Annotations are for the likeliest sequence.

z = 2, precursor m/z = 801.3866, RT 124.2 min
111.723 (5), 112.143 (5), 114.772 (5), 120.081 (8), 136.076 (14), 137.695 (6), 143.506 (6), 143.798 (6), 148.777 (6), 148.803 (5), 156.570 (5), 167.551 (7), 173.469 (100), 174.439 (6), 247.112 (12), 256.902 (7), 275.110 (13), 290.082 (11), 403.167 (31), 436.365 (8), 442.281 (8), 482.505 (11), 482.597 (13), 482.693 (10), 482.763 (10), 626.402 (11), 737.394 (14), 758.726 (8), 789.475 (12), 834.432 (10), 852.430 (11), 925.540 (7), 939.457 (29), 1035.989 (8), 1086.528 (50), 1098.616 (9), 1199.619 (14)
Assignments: [(737.394, "y6"), (852.430, "y7"), (939.457, "y8"), (1086.528, "y9"), (1199.619, "y10"), (275.110, "b2"), (403.167, "b3"), (834.432, "y7-H2O"), (247.112, "a2"), (120.081, "Imm-F"), (136.076, "Imm-Y")]
Peptide candidates:
- LC(cm)QIFSDLNATYR (confidence 0.99)
Modified residues: carboxymethylation on C2
Calculated monoisotopic mass: 1600.7555 Da
Protein match: U2 snRNP-associated SURP motif-containing protein (U2SURP, O15042)
Residues: 623-635

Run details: The material is from Homo sapiens. Sample details: material: immortalized podocytes, streptavidin pulldown; treatment: BioID bait Rac1; genotype: wild type. The protease used was trypsin. Instrument | Orbitrap Fusion.